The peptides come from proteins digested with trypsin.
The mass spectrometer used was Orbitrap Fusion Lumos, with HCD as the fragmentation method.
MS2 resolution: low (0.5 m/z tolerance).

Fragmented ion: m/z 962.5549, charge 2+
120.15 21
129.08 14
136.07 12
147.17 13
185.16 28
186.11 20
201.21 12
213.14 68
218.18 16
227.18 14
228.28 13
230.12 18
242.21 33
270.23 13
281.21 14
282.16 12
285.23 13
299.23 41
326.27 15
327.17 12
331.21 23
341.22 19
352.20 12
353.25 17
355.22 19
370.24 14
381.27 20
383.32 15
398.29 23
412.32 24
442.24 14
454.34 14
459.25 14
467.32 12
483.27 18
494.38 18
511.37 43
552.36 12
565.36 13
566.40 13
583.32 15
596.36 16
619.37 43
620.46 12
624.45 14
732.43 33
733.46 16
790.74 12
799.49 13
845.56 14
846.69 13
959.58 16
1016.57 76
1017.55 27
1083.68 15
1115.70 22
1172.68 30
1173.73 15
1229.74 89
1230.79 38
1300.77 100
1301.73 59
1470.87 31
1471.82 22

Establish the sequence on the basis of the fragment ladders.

The precursor appears at m/z 962.5549 with charge 2+; its neutral mass is 1923.095 Da.

In the y series, reading runs from the C-terminus and begins at water plus a proton (19.018):
y1 147.17: +128.15 = K/Q
y2 218.18: +71.01 = A
y3 331.21: +113.03 = L/I
y4 459.25: +128.04 = K/Q
y5 619.37: +160.12 = C(+57.02)
y6 732.43: +113.06 = L/I
y7 845.56: +113.13 = L/I
y8 959.58: +114.02 = N
y9 1016.57: +56.99 = G
y10 1115.70: +99.13 = V
y11 1172.68: +56.98 = G
y12 1229.74: +57.06 = G
y13 1300.77: +71.03 = A
y15 1470.87: +170.10 = maybe A + V, or G + L/I; order not shown
The whole peptide (MH+) lies 453.23 above the last y ion, matching a gap, not read here

b-ion ladder, read starting at the N-terminus, from a single proton (1.007):
b2 213.14: +212.13 = maybe D + P, or L/I + V; order not shown
b3 326.27: +113.13 = L/I
b4 454.34: +128.07 = K/Q
b5 511.37: +57.03 = G
b6 624.45: +113.08 = L/I

So far the sequence reads [212.13 Da]L(K/Q)GLAGGVGNLLC(cam)(K/Q)LA(K/Q), with masses in place of the unread parts. Each L may be isoleucine.

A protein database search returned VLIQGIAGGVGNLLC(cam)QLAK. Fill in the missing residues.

212.13: VL, 212.152 by calculation
Total: 1923.098 Da calculated, 1923.095 Da from the precursor.

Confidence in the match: 0.99
Assigned peaks: [(129.08, "y1-18"), (147.17, "y1"), (185.16, "a2"), (201.21, "y2-17"), (213.14, "b2"), (218.18, "y2"), (326.27, "b3"), (331.21, "y3"), (442.24, "y4-17"), (454.34, "b4"), (459.25, "y4"), (483.27, "a5"), (494.38, "b5-17"), (511.37, "b5"), (596.36, "a6"), (619.37, "y5"), (620.46, "y5 isotope"), (624.45, "b6"), (732.43, "y6"), (733.46, "y6 isotope"), (845.56, "y7"), (959.58, "y8"), (1016.57, "y9"), (1017.55, "y9 isotope"), (1115.70, "y10"), (1172.68, "y11"), (1173.73, "y11 isotope"), (1229.74, "y12"), (1230.79, "y12 isotope"), (1300.77, "y13"), (1301.73, "y13 isotope"), (1470.87, "y15"), (1471.82, "y15 isotope")]